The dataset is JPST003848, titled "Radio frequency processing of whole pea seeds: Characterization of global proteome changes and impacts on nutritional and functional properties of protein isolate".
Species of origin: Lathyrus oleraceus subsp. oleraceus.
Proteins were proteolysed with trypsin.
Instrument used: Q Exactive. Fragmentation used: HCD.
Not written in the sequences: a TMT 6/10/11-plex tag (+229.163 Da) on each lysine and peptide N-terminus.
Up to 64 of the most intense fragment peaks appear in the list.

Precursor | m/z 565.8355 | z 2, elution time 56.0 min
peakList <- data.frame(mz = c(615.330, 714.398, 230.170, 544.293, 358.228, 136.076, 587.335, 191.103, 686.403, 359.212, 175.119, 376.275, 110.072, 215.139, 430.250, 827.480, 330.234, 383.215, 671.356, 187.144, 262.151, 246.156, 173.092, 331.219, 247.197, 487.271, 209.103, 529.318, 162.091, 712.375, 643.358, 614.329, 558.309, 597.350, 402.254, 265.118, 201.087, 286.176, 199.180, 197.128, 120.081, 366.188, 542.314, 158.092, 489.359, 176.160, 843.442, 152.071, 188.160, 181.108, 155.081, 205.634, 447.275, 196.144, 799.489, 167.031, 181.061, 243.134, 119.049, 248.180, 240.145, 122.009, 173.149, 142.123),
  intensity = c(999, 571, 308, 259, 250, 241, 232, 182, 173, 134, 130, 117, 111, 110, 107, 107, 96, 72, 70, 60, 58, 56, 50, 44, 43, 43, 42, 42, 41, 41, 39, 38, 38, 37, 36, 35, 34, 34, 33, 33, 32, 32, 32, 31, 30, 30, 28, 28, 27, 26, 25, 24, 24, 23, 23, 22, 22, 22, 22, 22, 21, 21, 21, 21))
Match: EAGGAVILTA (0.75); alternatively EAGGAVLLTA (0.25)
The I/L forms fit the peaks equally well.
Precursor neutral mass: 1129.656 Da
Ions assigned (top candidate):
173.09,y2-H2O
187.14,internal-LT-CO
191.10,y2
197.13,internal-LT-H2O
215.14,internal-LT
230.17,whole tag
286.18,y3-H2O
331.22,a1
359.21,b1
402.25,a2
430.25,b2
487.27,b3
544.29,b4
587.34,a5
615.33,b5
686.40,a6
714.40,b6
799.49,a7
827.48,b7